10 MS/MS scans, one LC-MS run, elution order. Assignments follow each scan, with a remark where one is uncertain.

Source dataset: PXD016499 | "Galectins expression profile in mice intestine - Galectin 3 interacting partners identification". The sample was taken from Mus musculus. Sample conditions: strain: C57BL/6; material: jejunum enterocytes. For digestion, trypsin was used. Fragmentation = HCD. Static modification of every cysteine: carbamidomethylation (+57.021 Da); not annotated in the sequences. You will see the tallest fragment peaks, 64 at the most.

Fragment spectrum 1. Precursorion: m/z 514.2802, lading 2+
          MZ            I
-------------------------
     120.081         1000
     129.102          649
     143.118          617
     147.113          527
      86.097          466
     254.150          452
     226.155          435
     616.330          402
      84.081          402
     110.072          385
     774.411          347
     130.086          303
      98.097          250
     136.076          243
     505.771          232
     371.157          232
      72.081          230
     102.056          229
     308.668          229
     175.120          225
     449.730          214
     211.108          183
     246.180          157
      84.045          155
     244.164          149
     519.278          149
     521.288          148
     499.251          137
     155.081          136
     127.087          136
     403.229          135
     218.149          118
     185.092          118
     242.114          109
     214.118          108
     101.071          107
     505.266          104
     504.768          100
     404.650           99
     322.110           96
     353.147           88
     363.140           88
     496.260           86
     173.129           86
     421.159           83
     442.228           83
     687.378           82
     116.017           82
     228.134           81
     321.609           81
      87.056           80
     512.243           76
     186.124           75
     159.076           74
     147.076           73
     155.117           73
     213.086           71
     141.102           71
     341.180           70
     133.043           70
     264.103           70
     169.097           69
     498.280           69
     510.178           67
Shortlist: {"(+26.02)-VQSGNINAAK": "very likely"}
Calculated monoisotopic mass: 1026.5458 Da
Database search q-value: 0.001
Ion assignments:
72.081	imm(V)
84.045	imm(Q-NH3)
84.081	imm(K-NH3)
86.097	imm(L/I)
87.056	imm(N)
98.097	a1
101.071	imm(Q)
129.102	y1-H2O
130.086	y1-NH3
147.113	y1
218.149	y2
226.155	a2
254.150	b2
341.180	b3
403.229	y4
505.771	prec-NH3(2+)
512.243	b5
687.378	y7
774.411	y8

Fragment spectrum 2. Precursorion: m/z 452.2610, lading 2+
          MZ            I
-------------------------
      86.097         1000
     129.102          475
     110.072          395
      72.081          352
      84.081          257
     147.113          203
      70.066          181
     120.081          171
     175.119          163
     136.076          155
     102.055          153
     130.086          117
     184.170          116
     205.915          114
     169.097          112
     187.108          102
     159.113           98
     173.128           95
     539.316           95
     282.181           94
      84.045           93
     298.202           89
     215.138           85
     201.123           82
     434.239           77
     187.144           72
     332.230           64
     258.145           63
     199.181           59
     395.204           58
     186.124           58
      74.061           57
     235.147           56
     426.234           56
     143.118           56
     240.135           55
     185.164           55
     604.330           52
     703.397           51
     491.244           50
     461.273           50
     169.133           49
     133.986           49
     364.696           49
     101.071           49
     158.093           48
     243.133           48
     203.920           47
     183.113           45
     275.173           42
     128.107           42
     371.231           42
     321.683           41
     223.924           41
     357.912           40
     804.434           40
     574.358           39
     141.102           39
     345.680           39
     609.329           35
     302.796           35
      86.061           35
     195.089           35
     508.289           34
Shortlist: {"VSLLSEQK": "very likely"}
Elemental formula: C39H70N10O14
Calculated monoisotopic mass: 902.5073 Da
Ion assignments:
72.081	imm(V)
84.045	imm(E-H2O)
84.081	imm(K-NH3)
86.097	imm(L/I)
101.071	imm(Q)
102.055	imm(E)
129.102	y1-H2O
130.086	y1-NH3
147.113	y1
159.113	a2
169.097	b2-H2O
187.108	b2
258.145	y2-NH3
275.173	y2
282.181	b3-H2O
491.244	y4
604.330	y5

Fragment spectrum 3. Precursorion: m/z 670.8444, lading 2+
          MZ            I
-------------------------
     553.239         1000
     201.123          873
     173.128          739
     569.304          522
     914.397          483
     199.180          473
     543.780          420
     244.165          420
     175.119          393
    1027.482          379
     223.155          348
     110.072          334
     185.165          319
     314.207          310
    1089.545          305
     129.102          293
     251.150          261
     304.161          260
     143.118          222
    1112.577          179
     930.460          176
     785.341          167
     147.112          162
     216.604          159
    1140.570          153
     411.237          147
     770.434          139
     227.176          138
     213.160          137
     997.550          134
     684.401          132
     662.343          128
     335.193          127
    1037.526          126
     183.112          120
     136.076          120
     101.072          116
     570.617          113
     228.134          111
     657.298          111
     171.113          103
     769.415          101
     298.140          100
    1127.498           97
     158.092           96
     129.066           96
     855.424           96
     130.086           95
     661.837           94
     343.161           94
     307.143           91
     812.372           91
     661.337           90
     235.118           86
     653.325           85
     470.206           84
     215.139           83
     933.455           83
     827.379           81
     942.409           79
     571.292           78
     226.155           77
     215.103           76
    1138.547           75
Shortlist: {"(+26.02)-IDRPEAISEER": "long shot", "TVLLYTCQSQK": "long shot"}
Ion assignments (top candidate):
158.092	y1-NH3
175.119	y1
304.161	y2
411.237	b3
543.780	y9(2+)
661.837	prec-H2O(2+)
662.343	prec-H2O(2+) M+1
930.460	y8
1037.526	b9

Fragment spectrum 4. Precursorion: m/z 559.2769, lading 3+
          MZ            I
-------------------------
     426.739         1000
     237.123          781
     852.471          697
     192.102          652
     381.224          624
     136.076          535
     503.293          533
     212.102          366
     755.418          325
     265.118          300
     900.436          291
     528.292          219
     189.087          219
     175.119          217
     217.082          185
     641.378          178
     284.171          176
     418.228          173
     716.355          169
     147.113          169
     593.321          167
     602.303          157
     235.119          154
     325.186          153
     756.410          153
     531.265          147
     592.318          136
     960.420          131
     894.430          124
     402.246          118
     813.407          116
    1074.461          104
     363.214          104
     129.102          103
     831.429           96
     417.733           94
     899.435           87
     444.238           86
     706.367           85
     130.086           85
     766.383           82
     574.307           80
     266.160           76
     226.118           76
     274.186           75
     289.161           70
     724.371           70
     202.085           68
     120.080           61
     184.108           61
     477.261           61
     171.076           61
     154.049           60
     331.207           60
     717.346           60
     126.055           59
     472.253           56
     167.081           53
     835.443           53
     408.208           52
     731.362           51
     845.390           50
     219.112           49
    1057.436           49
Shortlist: {"(+26.02)-RFNSANEDNVTQVR": "toss-up"}
Ion assignments:
120.080	imm(F)
175.119	y1
274.186	y2
402.246	y3
444.238	b3
503.293	y4
531.265	b4
574.307	a5
602.303	b5
716.355	b6
831.429	y7
845.390	b7
960.420	b8
1057.436	b9-NH3
1074.461	b9

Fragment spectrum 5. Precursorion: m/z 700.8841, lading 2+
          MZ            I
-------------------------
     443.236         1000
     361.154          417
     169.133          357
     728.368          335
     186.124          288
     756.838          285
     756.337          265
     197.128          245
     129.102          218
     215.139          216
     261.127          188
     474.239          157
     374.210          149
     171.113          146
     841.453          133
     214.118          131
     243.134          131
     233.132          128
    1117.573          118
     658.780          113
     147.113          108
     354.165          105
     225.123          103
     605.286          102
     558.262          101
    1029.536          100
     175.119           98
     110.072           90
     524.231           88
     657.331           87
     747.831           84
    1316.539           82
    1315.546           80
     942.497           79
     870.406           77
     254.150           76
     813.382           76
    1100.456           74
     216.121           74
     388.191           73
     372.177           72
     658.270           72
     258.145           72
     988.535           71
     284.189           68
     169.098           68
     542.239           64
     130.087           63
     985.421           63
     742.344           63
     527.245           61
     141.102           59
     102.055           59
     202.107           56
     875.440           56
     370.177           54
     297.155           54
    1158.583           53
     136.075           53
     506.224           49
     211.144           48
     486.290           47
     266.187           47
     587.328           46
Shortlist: {"(+42.01)-LKELEESAAIQK": "toss-up"}
Ion assignments:
102.055	imm(E)
129.102	y1-H2O
130.087	y1-NH3
147.113	y1
258.145	y2-NH3
266.187	b2-H2O
875.440	y8
988.535	y9
1117.573	y10

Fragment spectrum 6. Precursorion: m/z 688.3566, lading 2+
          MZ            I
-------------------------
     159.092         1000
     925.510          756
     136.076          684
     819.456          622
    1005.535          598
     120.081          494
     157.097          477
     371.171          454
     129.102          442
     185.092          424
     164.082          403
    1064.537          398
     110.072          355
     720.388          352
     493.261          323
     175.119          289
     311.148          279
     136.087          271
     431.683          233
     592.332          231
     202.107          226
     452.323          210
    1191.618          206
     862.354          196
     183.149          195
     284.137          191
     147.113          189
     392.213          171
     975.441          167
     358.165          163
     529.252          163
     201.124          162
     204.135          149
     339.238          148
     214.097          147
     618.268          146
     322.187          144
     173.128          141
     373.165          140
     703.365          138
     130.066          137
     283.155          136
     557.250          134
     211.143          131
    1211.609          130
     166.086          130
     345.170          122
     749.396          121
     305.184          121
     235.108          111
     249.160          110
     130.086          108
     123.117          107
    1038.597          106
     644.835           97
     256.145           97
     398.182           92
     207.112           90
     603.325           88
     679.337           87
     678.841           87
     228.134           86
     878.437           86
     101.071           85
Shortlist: {"SPWWVQVTSTGK": "near certain"}
Elemental formula: C64H94N16O18
Calculated monoisotopic mass: 1374.6932 Da
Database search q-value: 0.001
Species: Mus musculus
Ion assignments:
101.071	imm(Q)
129.102	y1-H2O
130.086	y1-NH3
147.113	y1
157.097	a2
159.092	imm(W)
185.092	b2
204.135	y2
305.184	y3
371.171	b3
392.213	y4
493.261	y5
529.252	a4
557.250	b4
592.332	y6
644.835	y11(2+)
703.365	y7-NH3
720.388	y7
819.456	y8
1005.535	y9
1191.618	y10

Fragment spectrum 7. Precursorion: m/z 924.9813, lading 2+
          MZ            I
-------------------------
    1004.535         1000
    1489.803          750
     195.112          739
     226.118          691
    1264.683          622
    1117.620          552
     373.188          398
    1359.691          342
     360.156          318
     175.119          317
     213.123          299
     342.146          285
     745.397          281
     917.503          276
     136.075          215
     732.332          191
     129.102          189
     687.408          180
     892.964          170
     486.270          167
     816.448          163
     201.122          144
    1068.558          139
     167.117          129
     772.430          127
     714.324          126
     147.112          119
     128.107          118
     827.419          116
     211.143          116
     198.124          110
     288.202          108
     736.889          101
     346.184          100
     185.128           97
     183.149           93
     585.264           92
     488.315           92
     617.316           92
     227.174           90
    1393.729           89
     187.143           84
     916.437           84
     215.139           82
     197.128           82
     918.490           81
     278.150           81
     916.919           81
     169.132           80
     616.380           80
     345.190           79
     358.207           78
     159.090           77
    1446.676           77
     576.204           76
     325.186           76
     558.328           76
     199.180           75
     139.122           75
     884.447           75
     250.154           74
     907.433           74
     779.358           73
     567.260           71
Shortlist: {"(+42.01)-LGM(+15.99)PQFLSTEAQSLLR": "toss-up"}
Ion assignments:
128.107	a1
175.119	y1
185.128	a2
195.112	b2-H2O
198.124	PQ-CO internal
199.180	LL-CO internal
201.122	LS internal
213.123	b2
226.118	PQ internal
227.174	LL internal
288.202	y2
342.146	b3-H2O
360.156	b3
373.188	PQF internal
486.270	PQFL internal
488.315	y4
567.260	b5-H2O
585.264	b5
616.380	y5
687.408	y6
714.324	b6-H2O
732.332	b6
736.889	y13-NH3(2+)
745.397	y13(2+)
816.448	y7
827.419	b7-H2O
917.503	y8
1004.535	y9
1117.620	y10
1264.683	y11
1489.803	y13

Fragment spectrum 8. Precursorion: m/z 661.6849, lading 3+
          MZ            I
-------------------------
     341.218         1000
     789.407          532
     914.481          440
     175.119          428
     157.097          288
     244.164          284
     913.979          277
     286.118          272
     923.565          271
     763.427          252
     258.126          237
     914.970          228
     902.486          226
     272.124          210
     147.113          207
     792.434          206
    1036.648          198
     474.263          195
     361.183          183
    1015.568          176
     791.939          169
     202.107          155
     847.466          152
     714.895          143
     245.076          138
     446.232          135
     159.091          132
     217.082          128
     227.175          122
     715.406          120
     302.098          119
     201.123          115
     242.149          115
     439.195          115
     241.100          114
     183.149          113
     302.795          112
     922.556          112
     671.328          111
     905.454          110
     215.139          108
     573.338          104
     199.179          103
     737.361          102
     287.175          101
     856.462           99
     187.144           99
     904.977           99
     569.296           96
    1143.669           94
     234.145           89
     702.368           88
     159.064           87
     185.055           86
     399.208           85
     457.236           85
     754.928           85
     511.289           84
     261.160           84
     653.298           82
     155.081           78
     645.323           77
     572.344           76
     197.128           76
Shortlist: {"GVDEGPN(+0.98)GLKLISEVIGER": "very likely"}
Elemental formula: C85H143N23O31
Calculated monoisotopic mass: 1982.0320 Da
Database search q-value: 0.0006
Species: Mus musculus
Ion assignments:
157.097	b2
175.119	y1
272.124	b3
287.175	y5(2+)
302.098	DEG internal
361.183	y3
457.236	y4-NH3
474.263	y4
511.289	PN(+0.98)GLK internal
572.344	y10(2+)
573.338	y5
702.368	y6
714.895	y13(2+)
754.928	y14-NH3(2+)
763.427	y14(2+)
789.407	y7
791.939	y15(2+)
792.434	y15(2+) M+1
847.466	y16-H2O(2+)
856.462	y16(2+)
902.486	y8
904.977	b18(2+)
905.454	y17-NH3(2+)
913.979	y17(2+)
914.481	y17(2+) M+1
1015.568	y9
1143.669	y10

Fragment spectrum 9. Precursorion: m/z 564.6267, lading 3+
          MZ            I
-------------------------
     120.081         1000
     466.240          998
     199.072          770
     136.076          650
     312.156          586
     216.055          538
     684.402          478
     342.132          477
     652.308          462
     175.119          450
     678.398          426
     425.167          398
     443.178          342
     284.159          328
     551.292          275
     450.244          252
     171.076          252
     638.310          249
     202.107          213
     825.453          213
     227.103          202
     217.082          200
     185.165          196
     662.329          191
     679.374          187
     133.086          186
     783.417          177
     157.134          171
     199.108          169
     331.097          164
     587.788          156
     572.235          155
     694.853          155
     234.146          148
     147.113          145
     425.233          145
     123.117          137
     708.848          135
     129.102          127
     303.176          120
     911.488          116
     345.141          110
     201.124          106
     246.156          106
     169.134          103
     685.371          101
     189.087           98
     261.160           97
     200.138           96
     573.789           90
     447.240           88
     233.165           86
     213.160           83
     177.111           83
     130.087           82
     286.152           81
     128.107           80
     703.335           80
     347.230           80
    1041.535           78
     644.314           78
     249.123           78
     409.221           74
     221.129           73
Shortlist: {"(+26.02)-DGLLPEDTFIVGYAR": "very likely"}
Calculated monoisotopic mass: 1690.8566 Da
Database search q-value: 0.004
Species: Mus musculus
Ion assignments:
120.081	imm(F)
136.076	imm(Y)
171.076	a2
175.119	y1
185.165	IV-CO internal
189.087	DT-CO internal
199.072	b2
199.108	PE-CO internal
213.160	IV internal
217.082	DT internal
221.129	TF-CO internal
227.103	PE internal
233.165	FI-CO internal
246.156	y2
249.123	TF internal
261.160	FI internal
284.159	a3
312.156	b3
342.132	PED internal
409.221	y3
425.233	b4
443.178	PEDT internal
466.240	y4
678.398	y6
825.453	y7
1041.535	y9

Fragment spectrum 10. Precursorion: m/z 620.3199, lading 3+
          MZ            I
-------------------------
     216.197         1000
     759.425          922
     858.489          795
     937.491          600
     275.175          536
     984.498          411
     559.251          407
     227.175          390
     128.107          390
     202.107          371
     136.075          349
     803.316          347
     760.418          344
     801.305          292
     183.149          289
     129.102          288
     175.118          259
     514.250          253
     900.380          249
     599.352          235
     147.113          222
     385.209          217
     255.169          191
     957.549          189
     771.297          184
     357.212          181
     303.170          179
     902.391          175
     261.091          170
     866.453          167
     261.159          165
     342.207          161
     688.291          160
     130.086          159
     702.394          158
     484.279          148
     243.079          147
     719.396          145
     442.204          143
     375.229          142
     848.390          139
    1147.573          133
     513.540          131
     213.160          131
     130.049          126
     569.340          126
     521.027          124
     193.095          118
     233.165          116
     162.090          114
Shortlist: {"(+42.01)-MSINAEDVVVGDLVEVK": "very likely"}
Elemental formula: C80H135N19O29S
Calculated monoisotopic mass: 1857.9394 Da
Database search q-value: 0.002
Species: Mus musculus
Ion assignments:
129.102	y1-H2O
130.086	y1-NH3
147.113	y1
243.079	b2-H2O
261.091	b2
357.212	y3-H2O
375.229	y3
385.209	VGDL internal
559.251	b5
688.291	b6
702.394	y6
759.425	y7
803.316	b7
858.489	y8
902.391	b8
957.549	y9